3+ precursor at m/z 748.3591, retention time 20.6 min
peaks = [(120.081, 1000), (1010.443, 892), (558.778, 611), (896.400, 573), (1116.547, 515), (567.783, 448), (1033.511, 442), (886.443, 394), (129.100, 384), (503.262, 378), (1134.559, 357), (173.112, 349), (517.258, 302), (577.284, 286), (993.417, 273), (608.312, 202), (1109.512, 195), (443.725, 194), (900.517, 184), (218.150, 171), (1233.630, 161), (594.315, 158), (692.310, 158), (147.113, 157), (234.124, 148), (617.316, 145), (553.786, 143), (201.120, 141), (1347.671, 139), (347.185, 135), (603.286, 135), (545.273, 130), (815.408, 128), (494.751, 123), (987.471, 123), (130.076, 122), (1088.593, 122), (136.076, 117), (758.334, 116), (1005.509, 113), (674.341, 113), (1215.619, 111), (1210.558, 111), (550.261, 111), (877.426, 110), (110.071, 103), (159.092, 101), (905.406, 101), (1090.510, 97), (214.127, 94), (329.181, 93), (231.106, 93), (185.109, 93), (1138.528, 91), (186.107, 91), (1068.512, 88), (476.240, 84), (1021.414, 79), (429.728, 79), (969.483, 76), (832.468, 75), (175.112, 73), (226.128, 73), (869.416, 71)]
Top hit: KLYH[Carbamidomethyl]SEAFTVNFGDTEEAK (40%); alternatively [Carbamidomethyl]-KLYHSEAFTVNFGDTEEAK (15%); alternatively KLYHSE[Carbamidomethyl]AFTVNFGDTEEAK (10%); alternatively anything else (35%)
The site of the modification is ambiguous.
Fragment annotation under the best match:
m/z 110.071: immonium H
m/z 120.081: immonium F
m/z 136.076: immonium Y
m/z 147.113: y1+
m/z 218.150: y2+
m/z 329.181: y3-H2O+
m/z 443.725: b7++
m/z 476.240: y4+
m/z 517.258: b8++
m/z 558.778: b9-H2O++
m/z 567.783: b9++
m/z 577.284: y5+
m/z 608.312: b10-H2O++
m/z 617.316: b10++
m/z 674.341: b11++
m/z 692.310: y6+
m/z 815.408: b6+
m/z 869.416: b7-NH3+
m/z 886.443: b7+
m/z 896.400: y8+
m/z 993.417: y9-NH3+
m/z 1010.443: y9+
m/z 1033.511: b8+
m/z 1109.512: y10+
m/z 1116.547: b9-H2O+
m/z 1134.559: b9+
m/z 1210.558: y11+
m/z 1215.619: b10-H2O+
m/z 1233.630: b10+
m/z 1347.671: b11+

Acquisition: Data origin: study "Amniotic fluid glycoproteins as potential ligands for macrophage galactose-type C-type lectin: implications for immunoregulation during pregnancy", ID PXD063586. The specimen is from Homo sapiens. The sample: material: amniotic fluid. Enzymatic digestion was performed using trypsin. These spectra were measured on Orbitrap Exploris 480.